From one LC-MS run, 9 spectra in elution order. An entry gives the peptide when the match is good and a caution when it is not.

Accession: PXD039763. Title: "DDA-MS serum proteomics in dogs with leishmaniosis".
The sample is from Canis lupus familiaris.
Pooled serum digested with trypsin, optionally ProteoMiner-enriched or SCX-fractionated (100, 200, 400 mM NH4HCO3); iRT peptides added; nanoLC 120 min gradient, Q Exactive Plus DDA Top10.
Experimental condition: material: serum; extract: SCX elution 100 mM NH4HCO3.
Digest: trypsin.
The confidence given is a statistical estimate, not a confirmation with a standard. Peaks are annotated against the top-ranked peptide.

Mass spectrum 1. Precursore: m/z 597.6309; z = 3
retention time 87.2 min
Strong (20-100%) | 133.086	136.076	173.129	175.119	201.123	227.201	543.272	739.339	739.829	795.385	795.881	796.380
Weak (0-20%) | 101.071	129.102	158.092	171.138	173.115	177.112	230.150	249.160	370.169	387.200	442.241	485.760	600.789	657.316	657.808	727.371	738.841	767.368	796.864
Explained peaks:
* 173.129 = a2
* 796.380 = y14²⁺ 13C
* 175.119 = y1
* 795.881 = y14²⁺
* 201.123 = b2
* 739.339 = y13²⁺
* 136.076 = Imm-Y
* 543.272 = y10²⁺
* 370.169 = y3-NH3
* 657.808 = y12²⁺
* 442.241 = y8²⁺
* 727.371 = y7
* 387.200 = y3
* 158.092 = y1-NH3
First choice: TVIYDNSN[Deamidated]RPSGVPDR [fairly high]
Monoisotopic mass: 1789.8595 Da
Share of listed intensity explained: 58%
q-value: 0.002
Neutral mass: 1789.871 Da
Stretches of unproven order: T1-V2, D5-N6, S7-N8, P10-V13, P14-D15

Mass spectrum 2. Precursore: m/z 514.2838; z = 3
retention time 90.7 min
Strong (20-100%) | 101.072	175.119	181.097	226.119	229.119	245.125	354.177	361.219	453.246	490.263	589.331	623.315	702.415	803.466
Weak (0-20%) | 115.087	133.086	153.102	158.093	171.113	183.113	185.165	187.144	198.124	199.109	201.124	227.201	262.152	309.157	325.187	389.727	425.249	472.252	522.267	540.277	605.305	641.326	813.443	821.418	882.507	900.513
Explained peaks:
* 490.263 = y4
* 589.331 = y5
* 361.219 = y3
* 453.246 = b4
* 101.072 = a1
* 702.415 = y6
* 175.119 = y1
* 226.119 = b2
* 623.315 = b6-H2O
* 354.177 = b3
* 245.125 = y2-NH3
* 181.097 = internal TP-H2O
* 229.119 = internal VE
* 803.466 = y7
* 262.152 = y2
* 522.267 = b5-H2O
* 325.187 = internal PQV
* 472.252 = y4-H2O
* 540.277 = b5
* 201.124 = internal VE-CO
* 171.113 = internal TP-CO
* 641.326 = b6
* 198.124 = a2
* 821.418 = b8-H2O
* 158.093 = y1-NH3
* 900.513 = y8
* 882.507 = y8-H2O
* 425.249 = a4
* 199.109 = internal TP
First choice: [Carbamidomethyl]-APQVSTPTLVEVSR [medium]
Neutral mass: 1539.830 Da

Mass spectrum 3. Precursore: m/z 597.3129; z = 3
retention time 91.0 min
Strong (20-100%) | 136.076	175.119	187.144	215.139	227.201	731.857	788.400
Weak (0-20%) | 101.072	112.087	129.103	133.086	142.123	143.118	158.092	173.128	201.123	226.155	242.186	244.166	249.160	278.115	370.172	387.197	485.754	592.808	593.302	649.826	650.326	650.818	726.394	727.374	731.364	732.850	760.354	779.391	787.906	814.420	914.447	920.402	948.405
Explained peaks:
* 187.144 = a2
* 788.400 = y14²⁺
* 136.076 = Imm-Y
* 215.139 = b2
* 731.857 = y13²⁺
* 175.119 = y1
* 650.326 = y12²⁺
* 593.302 = y11²⁺
* 727.374 = y7
* 387.197 = y3
* 112.087 = Imm-R-NH3
* 779.391 = y14-H2O²⁺
* 278.115 = internal YN
* 370.172 = y3-NH3
* 485.754 = y9²⁺
* 158.092 = y1-NH3
First choice: TIIYNTNSRPSGVPN[Deamidated]R [high]
Monoisotopic mass: 1788.9119 Da
Share of listed intensity explained: 63%
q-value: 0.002
Neutral mass: 1788.917 Da
Stretches of unproven order: T1-I2, T6-N7, S8-R9, P10-V13, P14-N15

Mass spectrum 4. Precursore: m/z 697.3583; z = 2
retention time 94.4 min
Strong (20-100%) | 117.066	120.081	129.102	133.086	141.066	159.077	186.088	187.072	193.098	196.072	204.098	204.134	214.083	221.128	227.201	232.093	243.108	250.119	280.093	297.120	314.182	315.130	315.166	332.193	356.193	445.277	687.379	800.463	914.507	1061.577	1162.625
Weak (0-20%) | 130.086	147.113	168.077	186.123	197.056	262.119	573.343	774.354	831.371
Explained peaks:
* 186.088 = internal QG
* 204.134 = y2
* 117.066 = a1
* 214.083 = b2-H2O
* 687.379 = y6
* 332.193 = y3
* 315.166 = y3-NH3
* 914.507 = y8
* 445.277 = y4
* 120.081 = Imm-F
* 129.102 = y1-H2O
* 800.463 = y7
* 315.130 = b3-H2O
* 232.093 = b2
* 314.182 = y3-H2O
* 1061.577 = y9
* 243.108 = internal NQ
* 356.193 = internal LNQ
* 204.098 = a2
* 1162.625 = y10
* 262.119 = internal FN
* 147.113 = y1
* 186.123 = y2-H2O
* 130.086 = y1-NH3
First choice: [Carbamidomethyl]-SSTFNLNQLQGK [medium]
Neutral mass: 1392.702 Da

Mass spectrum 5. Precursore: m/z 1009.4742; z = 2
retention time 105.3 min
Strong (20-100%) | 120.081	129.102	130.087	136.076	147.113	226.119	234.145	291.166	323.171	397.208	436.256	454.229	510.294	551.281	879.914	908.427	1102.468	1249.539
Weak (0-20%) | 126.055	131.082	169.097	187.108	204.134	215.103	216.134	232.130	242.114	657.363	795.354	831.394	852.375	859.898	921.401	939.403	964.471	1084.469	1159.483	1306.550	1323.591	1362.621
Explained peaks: -
First choice: unknown
Neutral mass: 2016.934 Da

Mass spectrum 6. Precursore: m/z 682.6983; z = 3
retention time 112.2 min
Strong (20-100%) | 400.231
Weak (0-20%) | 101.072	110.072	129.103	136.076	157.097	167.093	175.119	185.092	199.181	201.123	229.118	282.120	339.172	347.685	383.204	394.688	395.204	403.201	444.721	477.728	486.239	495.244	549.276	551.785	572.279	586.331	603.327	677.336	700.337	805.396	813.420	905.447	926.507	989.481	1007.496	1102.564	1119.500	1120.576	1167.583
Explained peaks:
* 400.231 = y4
* 700.337 = y7
* 813.420 = y8
* 395.204 = b3
* 282.120 = b2
* 495.244 = b9-H2O²⁺
* 572.279 = y6
* 926.507 = y9
* 383.204 = y4-NH3
* 175.119 = y1
* 101.072 = Imm-Q
* 1120.576 = b10
* 677.336 = b6
* 403.201 = b7²⁺
* 989.481 = b9-H2O
* 339.172 = b6²⁺
* 110.072 = Imm-H
* 1007.496 = b9
* 805.396 = b7
* 444.721 = b8-H2O²⁺
* 551.785 = b10-H2O²⁺
* 549.276 = b5
* 1102.564 = b10-H2O
* 394.688 = b7-NH3²⁺
First choice: SH[Carbamidomethyl]LPGQQTTLIIQGDPGAR [low]; or [Carbamidomethyl]-SHLPGQQTTLIIQGDPGAR [very low]
The peaks do not settle the modification site.
Neutral mass: 2045.073 Da

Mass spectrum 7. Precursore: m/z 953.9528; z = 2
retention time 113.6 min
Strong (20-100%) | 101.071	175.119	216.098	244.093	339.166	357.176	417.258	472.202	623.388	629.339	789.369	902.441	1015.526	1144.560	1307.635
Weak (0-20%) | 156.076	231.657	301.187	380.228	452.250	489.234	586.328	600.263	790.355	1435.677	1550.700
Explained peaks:
* 244.093 = b2
* 789.369 = y6
* 629.339 = y5
* 101.071 = a1
* 1307.635 = y10
* 339.166 = b3-H2O
* 902.441 = y7
* 1144.560 = y9
* 1015.526 = y8
* 175.119 = y1
* 417.258 = y3
* 472.202 = b4
* 357.176 = b3
* 216.098 = a2
* 600.263 = b5
* 1435.677 = y11
* 1550.700 = y12
First choice: [Carbamidomethyl]-ADLDQYELLC[Carbamidomethyl]PDNKR [low]; or AD[Carbamidomethyl]LDQYELLC[Carbamidomethyl]PDNKR [very low]
The peaks do not settle the modification site.
Neutral mass: 1905.891 Da

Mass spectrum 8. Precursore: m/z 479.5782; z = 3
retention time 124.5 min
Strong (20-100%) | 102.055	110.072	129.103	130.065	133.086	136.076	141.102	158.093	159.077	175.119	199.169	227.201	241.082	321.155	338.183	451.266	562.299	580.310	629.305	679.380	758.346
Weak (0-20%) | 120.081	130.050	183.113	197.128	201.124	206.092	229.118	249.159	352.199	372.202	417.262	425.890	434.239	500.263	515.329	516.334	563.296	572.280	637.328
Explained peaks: -
First choice: unidentified
Neutral mass: 1435.713 Da

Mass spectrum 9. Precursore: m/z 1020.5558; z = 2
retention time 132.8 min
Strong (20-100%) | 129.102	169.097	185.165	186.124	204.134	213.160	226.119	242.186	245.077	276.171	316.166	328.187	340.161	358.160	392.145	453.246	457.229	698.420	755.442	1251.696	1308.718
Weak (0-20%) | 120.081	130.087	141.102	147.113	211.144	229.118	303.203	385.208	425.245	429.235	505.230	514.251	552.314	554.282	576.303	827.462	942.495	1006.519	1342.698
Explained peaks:
* 129.102 = y1-H2O
* 1251.696 = y11
* 698.420 = y6
* 328.187 = b3
* 185.165 = a2
* 340.161 = internal PQN
* 457.229 = internal LVDE
* 213.160 = b2
* 453.246 = internal PQNL
* 554.282 = internal PLVDE
* 147.113 = y1
* 514.251 = b4
* 827.462 = y7
* 942.495 = y8
* 1342.698 = b11
* 120.081 = Imm-F
* 552.314 = internal PQNLV
* 130.087 = y1-NH3
First choice: VLDE[Carbamidomethyl]FKPLVDEPQNLVK [low]; or VLDEFK[Carbamidomethyl]PLVDEPQNLVK [very low]; or VLD[Carbamidomethyl]EFKPLVDEPQNLVK [very low]
The peaks do not settle the modification site.
Neutral mass: 2039.097 Da